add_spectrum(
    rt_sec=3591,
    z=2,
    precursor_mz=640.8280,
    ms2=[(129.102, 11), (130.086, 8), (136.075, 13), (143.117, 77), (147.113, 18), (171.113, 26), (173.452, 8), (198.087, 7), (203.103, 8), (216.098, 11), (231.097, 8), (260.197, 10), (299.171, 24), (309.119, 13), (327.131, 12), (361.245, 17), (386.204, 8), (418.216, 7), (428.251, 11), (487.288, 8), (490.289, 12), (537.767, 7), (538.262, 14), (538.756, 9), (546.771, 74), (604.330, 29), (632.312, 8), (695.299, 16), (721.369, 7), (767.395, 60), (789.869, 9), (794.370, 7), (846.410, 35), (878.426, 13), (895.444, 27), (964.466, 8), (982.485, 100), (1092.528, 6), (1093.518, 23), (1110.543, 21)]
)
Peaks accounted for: y1 147.113, y2 260.197, y3 361.245, y4 490.289, y5 604.330, y6 767.395, y7 895.444, y8 982.485, y9 1110.543, b2 171.113, b3 299.171, b4 386.204, y1-H2O 129.102, y1-NH3 130.086, y7-NH3 878.426, y8-H2O 964.466, y9-H2O 1092.528, y9-NH3 1093.518, y9-H2O++ 546.771, a2 143.117, prec-NH3++ 632.312, internal-QS-H2O 198.087, internal-ET-CO 203.103, internal-QS 216.098, internal-ET 231.097, imm(Y) 136.075
Candidate: GIQSQYNETLK
Estimated confidence: 99%
Mods: none
Molecular formula: C55H89N15O20
Precursor mass error: +0.5 ppm
Explained intensity: 79%

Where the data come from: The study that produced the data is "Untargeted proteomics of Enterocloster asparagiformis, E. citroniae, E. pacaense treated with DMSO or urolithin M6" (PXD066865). Sample conditions: material: cell lysate; treatment: vehicle (DMSO); time: 4 h. Protease: trypsin. Note that the instrument was Orbitrap Fusion.